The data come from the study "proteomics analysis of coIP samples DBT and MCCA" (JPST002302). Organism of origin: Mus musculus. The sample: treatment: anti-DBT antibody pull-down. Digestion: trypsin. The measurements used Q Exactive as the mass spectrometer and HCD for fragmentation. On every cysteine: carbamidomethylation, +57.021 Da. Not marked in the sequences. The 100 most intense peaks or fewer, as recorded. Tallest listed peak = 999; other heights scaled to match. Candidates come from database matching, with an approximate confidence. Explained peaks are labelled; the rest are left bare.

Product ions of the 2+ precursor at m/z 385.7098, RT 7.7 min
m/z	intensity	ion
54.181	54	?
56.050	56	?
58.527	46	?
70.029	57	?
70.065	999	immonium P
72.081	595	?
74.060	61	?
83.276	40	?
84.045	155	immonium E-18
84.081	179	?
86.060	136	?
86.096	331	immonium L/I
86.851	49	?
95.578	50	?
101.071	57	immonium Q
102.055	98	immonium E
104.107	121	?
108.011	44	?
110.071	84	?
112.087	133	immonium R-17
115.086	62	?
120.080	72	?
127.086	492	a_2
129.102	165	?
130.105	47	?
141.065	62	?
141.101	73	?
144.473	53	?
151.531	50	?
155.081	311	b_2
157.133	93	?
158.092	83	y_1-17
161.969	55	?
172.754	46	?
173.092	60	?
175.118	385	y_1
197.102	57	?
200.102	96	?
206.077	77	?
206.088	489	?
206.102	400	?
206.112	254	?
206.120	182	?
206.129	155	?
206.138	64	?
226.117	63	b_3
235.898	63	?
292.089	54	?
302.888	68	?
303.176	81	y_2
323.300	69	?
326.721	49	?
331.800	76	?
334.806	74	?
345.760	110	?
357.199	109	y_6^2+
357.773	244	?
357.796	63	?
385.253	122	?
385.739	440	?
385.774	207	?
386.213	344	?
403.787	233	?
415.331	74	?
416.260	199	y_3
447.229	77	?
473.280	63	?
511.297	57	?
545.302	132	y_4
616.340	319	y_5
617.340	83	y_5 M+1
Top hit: GPAELQR (prob. 99%)
Mods: none
Explained intensity: 38%
Backbone bonds with an ion: 6 of 6
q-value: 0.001
Protein match: Cardiomyopathy-associated protein 5 (Cmya5, Q70KF4)